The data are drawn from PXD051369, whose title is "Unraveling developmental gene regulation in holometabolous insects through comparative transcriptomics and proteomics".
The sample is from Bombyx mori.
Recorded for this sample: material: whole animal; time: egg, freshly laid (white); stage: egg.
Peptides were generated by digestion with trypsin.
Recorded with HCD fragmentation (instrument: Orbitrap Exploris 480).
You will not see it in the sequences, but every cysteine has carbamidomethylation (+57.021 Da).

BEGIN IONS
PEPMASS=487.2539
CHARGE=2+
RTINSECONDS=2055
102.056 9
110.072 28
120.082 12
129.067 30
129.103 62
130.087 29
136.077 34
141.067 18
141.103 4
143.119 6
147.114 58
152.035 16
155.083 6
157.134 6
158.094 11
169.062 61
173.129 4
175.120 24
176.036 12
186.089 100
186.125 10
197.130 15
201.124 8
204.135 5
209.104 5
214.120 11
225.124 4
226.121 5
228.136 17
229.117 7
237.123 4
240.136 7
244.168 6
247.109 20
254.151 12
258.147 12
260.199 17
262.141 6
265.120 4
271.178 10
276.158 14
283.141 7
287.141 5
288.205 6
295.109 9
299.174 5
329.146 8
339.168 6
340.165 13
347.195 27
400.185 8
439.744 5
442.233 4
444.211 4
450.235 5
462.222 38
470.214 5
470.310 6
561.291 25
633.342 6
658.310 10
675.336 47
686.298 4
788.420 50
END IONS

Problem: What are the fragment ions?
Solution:
- b2, 186.089
- y1-H2O, 129.103
- b2-NH3, 169.062
- y1, 147.114
- y7, 788.420
- y6, 675.336
- y4, 462.222
- y1-NH3, 130.087
- y3, 347.195
- y5, 561.291
- int(LN), 228.136
- y2, 276.158
- y2-H2O, 258.147
- int(NV), 214.120
- a2, 158.094
- int(NV-CO), 186.125
- a3, 271.178
- y6-NH3, 658.310
- Imm-E, 102.056
- int(NVD), 329.146
- int(NVDA), 400.185
- b3, 299.174
- y8-NH3 2+, 450.235
- int(LNVD), 442.233
- y4-H2O, 444.211

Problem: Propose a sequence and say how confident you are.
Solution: GQLNVDAEK
Reliability: high
Alternatives: none found

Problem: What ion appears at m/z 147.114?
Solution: The ion y1 gives the peak at m/z 147.114; it corresponds to the last residue (K), charge 1+.

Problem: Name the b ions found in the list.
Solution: b2 and b3.

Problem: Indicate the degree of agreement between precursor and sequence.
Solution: Theory gives m/z 487.2511; the error is then +5.8 ppm.